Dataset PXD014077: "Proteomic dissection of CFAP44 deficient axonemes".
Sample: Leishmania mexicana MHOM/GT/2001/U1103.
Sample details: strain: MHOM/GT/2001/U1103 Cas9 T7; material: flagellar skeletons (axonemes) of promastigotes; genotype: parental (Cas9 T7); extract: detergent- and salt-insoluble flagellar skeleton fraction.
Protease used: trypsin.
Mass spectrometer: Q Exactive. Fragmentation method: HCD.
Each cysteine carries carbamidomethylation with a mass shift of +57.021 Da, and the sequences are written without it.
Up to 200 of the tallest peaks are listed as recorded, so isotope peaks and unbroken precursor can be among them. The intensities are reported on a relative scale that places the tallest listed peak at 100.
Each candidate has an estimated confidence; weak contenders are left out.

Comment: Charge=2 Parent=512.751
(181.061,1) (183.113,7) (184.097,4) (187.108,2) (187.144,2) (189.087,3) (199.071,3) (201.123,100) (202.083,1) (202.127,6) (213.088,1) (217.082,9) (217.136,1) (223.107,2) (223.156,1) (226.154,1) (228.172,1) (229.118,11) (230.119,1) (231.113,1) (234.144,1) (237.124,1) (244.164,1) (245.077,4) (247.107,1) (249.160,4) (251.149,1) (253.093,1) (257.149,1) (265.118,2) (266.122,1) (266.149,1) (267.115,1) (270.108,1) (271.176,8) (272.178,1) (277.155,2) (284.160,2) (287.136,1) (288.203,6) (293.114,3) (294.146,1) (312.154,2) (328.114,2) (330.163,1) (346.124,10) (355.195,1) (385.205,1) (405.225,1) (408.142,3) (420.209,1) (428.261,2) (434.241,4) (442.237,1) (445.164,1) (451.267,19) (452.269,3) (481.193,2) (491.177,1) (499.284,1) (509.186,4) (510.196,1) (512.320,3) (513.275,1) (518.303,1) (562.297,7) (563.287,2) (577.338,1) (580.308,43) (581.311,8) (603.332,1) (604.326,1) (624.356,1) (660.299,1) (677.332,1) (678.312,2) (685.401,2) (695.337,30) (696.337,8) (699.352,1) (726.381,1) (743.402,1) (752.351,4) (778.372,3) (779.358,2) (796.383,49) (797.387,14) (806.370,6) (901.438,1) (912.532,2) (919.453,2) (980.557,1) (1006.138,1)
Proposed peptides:
#1 DLTDEYIR (confidence 0.99)
Mods: none
From protein: GTP-binding protein (LMXM_08_29_2200, E9ALK3)
Position in protein: 378-385
Taxon: Leishmania mexicana
Measured neutral mass: 1023.487 Da
Residues whose order the peaks leave open: D1-L2, I7-R8
Fragment assignments: 189.087 int TD-CO, 199.071 int TD-H2O, 201.123 a2, 202.127 a2 13C, 217.082 int TD, 229.118 b2, 230.119 b2 13C, 245.077 int DE, 249.160 int YI-CO, 265.118 int EY-CO, 266.122 int EY-CO 13C, 271.176 y2-NH3, 272.178 y2-NH3 13C, 277.155 int YI, 288.203 y2, 293.114 int EY, 312.154 b3-H2O, 328.114 int TDE-H2O, 330.163 b3, 346.124 int TDE, 408.142 int DEY, 434.241 y3-NH3, 451.267 y3, 452.269 y3 13C, 509.186 int TDEY, 562.297 y4-H2O, 563.287 y4-NH3, 580.308 y4, 581.311 y4 13C, 677.332 y5-H2O, 678.312 y5-NH3, 695.337 y5, 696.337 y5 13C, 778.372 y6-H2O, 779.358 y6-NH3, 796.383 y6, 797.387 y6 13C